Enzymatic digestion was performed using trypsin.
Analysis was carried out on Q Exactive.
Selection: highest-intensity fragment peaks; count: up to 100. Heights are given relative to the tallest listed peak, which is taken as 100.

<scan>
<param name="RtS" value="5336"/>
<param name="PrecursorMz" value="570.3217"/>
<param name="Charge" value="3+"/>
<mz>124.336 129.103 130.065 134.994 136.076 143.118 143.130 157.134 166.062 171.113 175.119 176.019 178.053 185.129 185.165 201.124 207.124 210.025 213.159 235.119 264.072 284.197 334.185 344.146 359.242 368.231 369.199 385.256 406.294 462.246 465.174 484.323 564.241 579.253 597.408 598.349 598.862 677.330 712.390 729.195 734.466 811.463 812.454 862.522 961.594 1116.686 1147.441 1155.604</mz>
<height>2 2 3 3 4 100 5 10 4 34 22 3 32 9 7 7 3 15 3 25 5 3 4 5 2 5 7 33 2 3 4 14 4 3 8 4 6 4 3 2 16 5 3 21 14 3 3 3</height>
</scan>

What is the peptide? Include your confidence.
1. AVIDDPHVQHLVPLR - 99%

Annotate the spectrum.
143.118 a(2), 171.113 b(2), 175.119 y(1), 185.165 internal VI-CO, 207.124 internal PH-CO, 213.159 internal VI, 235.119 internal PH, 284.197 b(3), 334.185 internal PHV, 344.146 internal IDD, 368.231 y(3)-NH3, 385.256 y(3), 462.246 internal PHVQ, 465.174 internal DDPH, 484.323 y(4), 597.408 y(5), 712.390 internal PHVQHL, 734.466 y(6), 862.522 y(7), 961.594 y(8)

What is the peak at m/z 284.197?
Ion: b(3). m/z: 284.197. Corresponds to the first 3 residues (AVI), charge 1+.

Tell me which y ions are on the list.
y1, y3, y4, y5, y6, y7 and y8.

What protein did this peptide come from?
Ubiquitin-like domain-containing protein (LtaPh_2522800, A0A640KJV3, Leishmania tarentolae), residues 75 to 89.